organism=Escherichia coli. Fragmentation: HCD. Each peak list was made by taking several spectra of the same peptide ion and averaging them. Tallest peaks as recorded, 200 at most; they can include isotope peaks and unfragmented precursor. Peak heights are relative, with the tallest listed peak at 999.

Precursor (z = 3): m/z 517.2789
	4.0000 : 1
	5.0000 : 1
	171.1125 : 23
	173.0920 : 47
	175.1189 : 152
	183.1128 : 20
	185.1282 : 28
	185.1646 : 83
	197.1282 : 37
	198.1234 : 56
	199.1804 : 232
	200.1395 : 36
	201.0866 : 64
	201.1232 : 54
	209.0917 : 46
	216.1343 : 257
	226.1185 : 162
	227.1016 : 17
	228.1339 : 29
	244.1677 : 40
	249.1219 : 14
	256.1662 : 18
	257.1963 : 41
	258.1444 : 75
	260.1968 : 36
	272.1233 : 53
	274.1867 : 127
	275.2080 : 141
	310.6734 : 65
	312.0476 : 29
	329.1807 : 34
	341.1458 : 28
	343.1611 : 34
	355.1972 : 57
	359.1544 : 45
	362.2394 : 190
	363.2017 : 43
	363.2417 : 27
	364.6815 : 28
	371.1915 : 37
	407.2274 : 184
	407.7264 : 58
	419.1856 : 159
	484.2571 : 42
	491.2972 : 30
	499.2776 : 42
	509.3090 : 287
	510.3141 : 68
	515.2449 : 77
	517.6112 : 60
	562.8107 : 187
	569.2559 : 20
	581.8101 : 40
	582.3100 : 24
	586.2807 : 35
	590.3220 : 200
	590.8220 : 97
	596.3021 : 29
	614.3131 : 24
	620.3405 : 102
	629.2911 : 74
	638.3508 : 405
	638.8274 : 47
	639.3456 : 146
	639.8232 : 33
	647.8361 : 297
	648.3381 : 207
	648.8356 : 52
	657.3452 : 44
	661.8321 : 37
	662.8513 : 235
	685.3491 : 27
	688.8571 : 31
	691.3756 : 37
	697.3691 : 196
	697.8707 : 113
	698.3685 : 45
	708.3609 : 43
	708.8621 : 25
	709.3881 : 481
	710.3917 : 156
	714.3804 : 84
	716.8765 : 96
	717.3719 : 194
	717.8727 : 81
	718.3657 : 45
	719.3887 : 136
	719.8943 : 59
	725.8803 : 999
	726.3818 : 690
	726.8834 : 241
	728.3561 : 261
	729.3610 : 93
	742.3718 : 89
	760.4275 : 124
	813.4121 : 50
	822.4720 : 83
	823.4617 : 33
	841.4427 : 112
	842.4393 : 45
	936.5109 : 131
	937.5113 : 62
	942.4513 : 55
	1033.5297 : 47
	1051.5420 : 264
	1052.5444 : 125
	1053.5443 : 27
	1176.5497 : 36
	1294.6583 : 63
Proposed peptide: VGVDKDNLAEFSKK
Confidence: 99%
PTMs: none
Chemical formula: C68H112N18O23
Intensity explained: 72%
Bonds covered: 12 of 13
Taxon: Escherichia coli
Order not shown by the fragments: none
Assignments:
AE-CO internal 173.0920
LA internal 185.1282
SK-H2O internal 198.1234
NL-CO internal 200.1395
AE internal 201.0866
SK internal 216.1343
NL internal 228.1339
b3 256.1662
y2-H2O 257.1963
GVD internal 272.1233
y2 275.2080
y5-H2O^2 310.6734
DNL internal 343.1611
y6^2 355.1972
DKD internal 359.1544
y3 362.2394
FSK internal 363.2017
y3 13C 363.2417
b7^2 364.6815
b4 371.1915
y13^3 484.2571
y4-H2O 491.2972
y4 509.3090
y4 13C 510.3141
y10-NH3^2 581.8101
y10-NH3^2 13C 582.3100
b11-NH3^2 586.2807
y10^2 590.3220
y10^2 13C 590.8220
b6-H2O 596.3021
b6 614.3131
y5-H2O 620.3405
y5 638.3508
y11-H2O^2 638.8274
y5 13C 639.3456
y11^2 647.8361
y11^2 13C 648.3381
y11^2 13C2 648.8356
y12-NH3^2 688.8571
y6-H2O 691.3756
y12^2 697.3691
y12^2 13C 697.8707
y12^2 13C2 698.3685
y6 709.3881
y6 13C 710.3917
y13-H2O^2 716.8765
y13-NH3^2 717.3719
y13-NH3^2 13C 717.8727
y13-NH3^2 13C2 718.3657
y13^2 725.8803
y13^2 13C 726.3818
y13^2 13C2 726.8834
b7 728.3561
b7 13C 729.3610
y7 822.4720
y7 13C 823.4617
b8 841.4427
b8 13C 842.4393
y8 936.5109
y8 13C 937.5113
y9-H2O 1033.5297
y9 1051.5420
y9 13C 1052.5444
y9 13C2 1053.5443
y11 1294.6583